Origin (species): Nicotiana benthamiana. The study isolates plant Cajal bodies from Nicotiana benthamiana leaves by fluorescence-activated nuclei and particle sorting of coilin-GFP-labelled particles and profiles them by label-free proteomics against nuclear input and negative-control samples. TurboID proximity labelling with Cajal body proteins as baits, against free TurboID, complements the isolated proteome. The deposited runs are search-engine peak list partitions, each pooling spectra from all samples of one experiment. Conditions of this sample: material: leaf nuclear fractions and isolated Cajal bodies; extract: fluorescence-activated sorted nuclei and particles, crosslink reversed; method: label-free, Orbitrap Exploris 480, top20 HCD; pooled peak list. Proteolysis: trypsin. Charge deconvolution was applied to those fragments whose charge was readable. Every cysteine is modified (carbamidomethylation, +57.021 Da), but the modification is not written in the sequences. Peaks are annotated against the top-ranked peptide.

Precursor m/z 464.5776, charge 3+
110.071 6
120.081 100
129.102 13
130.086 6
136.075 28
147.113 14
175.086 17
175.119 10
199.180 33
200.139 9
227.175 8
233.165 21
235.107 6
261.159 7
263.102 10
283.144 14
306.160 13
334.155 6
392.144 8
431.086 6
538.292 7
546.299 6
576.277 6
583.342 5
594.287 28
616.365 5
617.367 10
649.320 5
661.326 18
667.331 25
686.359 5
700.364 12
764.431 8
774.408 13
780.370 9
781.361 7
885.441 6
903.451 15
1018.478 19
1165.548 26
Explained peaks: y1 (175.119); y4 (546.299); y5 (661.326); y6 (774.408); y7 (903.451); y8 (1018.478); y9 (1165.548); b2 (227.175); y7-H2O (885.441); a2 (199.180); internal-IF-CO (233.165); internal-FD-CO (235.107); internal-IF (261.159); internal-FD (263.102); internal-FDE (392.144); imm(F) (120.081)
Top hit: LIFDEIDNEKR
Confidence: firm
Modifications: none
Elemental formula: C61H98N16O21
Theoretical neutral mass: 1390.7092 Da
Share of listed intensity explained: 54%
Protein: KIN17-like protein (LOC104222743, A0A1U7VX15)
Protein positions: 234-244
Precursor neutral mass: 1390.711 Da